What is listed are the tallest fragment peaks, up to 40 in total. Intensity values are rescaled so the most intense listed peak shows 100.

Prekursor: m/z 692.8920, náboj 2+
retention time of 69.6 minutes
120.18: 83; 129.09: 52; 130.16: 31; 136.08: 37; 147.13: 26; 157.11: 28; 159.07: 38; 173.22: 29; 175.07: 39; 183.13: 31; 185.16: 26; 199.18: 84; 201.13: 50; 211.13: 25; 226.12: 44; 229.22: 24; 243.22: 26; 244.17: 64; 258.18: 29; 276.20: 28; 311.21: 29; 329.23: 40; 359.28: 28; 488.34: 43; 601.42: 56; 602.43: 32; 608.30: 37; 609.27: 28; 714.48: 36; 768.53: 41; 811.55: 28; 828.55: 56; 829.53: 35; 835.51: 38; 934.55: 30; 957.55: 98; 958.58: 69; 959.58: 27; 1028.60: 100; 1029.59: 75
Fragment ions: 175.07 -> y1 +R, 359.28 -> y3 +AL, 488.34 -> y4 +E, 601.42 -> y5 +L, 714.48 -> y6 +L, 828.55 -> y7 +N, 957.55 -> y8 +E, 1028.60 -> y9 +A, 157.11 -> b2 +VG, 244.17 -> b3 +S, 811.55 -> y7-NH3, 226.12 -> b3-H2O, 129.09 -> a2, 329.23 -> a4, 829.53 -> y7 iso1, 958.58 -> y8 iso1, 1029.59 -> y9 iso1
Peptide: VGSLAENLLEALR (confidence 99%)
Molecular formula: C60H105N17O20
Calculated mass: 1383.7722 Da
Intensity explained: 52%
Bonds covered: 10 of 12
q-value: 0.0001
Source protein: UBR-type domain-containing protein (A0A913YR09)
Observed mass: 1383.769 Da

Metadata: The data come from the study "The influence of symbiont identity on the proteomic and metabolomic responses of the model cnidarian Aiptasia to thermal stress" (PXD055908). The biological material was derived from Exaiptasia diaphana. The peptides result from digestion with trypsin. For these measurements the instrument was Orbitrap Fusion Lumos and fragmentation was done by HCD. Fragment tolerance: 0.5 m/z.